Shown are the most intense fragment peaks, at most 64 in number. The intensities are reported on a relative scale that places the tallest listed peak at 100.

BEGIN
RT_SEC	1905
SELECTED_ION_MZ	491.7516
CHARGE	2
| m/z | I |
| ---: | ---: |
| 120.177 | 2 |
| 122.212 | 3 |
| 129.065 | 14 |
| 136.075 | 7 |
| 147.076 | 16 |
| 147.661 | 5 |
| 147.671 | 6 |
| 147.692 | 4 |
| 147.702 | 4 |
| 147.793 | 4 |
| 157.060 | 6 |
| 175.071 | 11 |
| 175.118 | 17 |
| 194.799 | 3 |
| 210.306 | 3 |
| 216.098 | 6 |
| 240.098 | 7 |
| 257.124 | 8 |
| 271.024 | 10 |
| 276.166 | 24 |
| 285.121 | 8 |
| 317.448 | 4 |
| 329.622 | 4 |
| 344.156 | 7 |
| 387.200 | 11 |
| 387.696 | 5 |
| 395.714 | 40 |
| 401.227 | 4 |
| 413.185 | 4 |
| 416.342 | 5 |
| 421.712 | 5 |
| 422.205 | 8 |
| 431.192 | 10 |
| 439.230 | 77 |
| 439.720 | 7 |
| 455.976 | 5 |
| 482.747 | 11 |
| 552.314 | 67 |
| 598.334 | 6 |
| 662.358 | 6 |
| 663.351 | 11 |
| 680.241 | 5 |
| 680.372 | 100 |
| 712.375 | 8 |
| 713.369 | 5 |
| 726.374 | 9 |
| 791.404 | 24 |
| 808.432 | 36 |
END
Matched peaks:
175.12  y1
276.17  y2
439.23  y3
552.31  y4
680.37  y5
808.43  y6
175.07  b2
431.19  b4
422.21  y3-NH3
662.36  y5-H2O
663.35  y5-NH3
791.40  y6-NH3
395.71  y6-H2O^2+
439.72  y7-NH3^2+
157.06  b2-H2O
285.12  b3-H2O
147.08  a2
482.75  prec-H2O^2+
216.10  SQ internal
257.12  QQ internal
344.16  SQQ internal
136.08  immonium Y
First choice: SSQQIYTR [firm]
Elemental formula: C41H67N13O15; Calculated monoisotopic mass: 981.4880 Da; Precursor error: +0.7 ppm; Explained intensity: 78%; Bonds covered: 6 of 7; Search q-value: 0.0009; Observed mass: 981.489 Da; Specificity: one end was not made by the enzyme

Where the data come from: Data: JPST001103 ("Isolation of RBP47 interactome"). The biological source of the sample is Arabidopsis thaliana. Sample details: material: leaf; extract: anti-GFP immunoprecipitate, on-bead tryptic digest. Protease: trypsin. The experiment used LTQ Orbitrap as its mass spectrometer.